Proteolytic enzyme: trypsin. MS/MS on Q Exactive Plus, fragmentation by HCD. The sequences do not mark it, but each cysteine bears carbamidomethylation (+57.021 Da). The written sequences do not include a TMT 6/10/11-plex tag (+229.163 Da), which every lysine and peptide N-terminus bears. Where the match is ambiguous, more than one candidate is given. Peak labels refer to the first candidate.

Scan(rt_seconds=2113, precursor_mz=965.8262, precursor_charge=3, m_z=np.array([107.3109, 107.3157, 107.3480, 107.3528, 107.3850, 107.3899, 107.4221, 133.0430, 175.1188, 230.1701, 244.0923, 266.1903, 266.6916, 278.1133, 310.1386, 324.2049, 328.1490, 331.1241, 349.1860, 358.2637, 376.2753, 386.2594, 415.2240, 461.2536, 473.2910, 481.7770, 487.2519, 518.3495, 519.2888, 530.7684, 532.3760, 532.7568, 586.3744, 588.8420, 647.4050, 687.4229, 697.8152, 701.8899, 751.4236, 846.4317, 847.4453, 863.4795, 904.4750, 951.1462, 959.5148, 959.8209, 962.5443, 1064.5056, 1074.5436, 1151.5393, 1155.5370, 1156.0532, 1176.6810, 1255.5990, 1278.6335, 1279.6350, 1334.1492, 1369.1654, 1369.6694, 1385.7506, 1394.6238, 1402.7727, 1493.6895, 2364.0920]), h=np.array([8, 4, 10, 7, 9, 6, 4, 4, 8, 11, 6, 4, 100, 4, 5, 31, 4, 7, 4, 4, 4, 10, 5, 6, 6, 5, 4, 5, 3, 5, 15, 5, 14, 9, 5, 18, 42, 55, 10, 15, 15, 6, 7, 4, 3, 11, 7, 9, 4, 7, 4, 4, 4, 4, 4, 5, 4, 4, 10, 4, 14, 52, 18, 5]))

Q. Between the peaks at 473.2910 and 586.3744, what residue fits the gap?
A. The two peaks differ by 113.0834; this matches leucine or isoleucine (L/I), residue mass 113.0841.

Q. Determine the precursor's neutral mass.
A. The value is 2894.457 Da, the product of (m/z − 1.00728) and 3.

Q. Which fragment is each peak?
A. 175.1188 is y1 +R, 532.3760 is y2 +K, 266.6916 is y2^2, 647.4050 is y3 +D, 324.2049 is y3^2, 863.4795 is y5 +TD, 962.5443 is y6 +V, 481.7770 is y6^2, 1176.6810 is y8 +TI, 588.8420 is y8^2, 1402.7727 is y10 +PE, 701.8899 is y10^2, 751.4236 is y11^2 +V, 1155.5370 is y18^2, 1255.5990 is y20^2 +SL, 386.2594 is b2 +GV, 473.2910 is b3 +S, 586.3744 is b4 +L, 687.4229 is b5 +T, 847.4453 is b6 +C, 904.4750 is b7 +G, 1064.5056 is b8 +C, 1151.5393 is b9 +S, 1394.6238 is b11 +NE, 1493.6895 is b12 +V, 2364.0920 is b20, 1385.7506 is y10-17, 358.2637 is a2, 959.8209 is precursor-18^3, 244.0923 is int. NE, 310.1386 is int. PET-18, 328.1490 is int. PET, 331.1241 is int. SNE, 133.0430 is C(cam) immonium, 230.1701 is intact tag

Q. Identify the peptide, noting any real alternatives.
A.
#1 GVSLTCGCSNEVPETIVTDDKR (prob. 0.99)

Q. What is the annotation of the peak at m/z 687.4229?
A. For m/z 687.4229, the assignment is b5: the first 5 residues (GVSLT), charge 1+.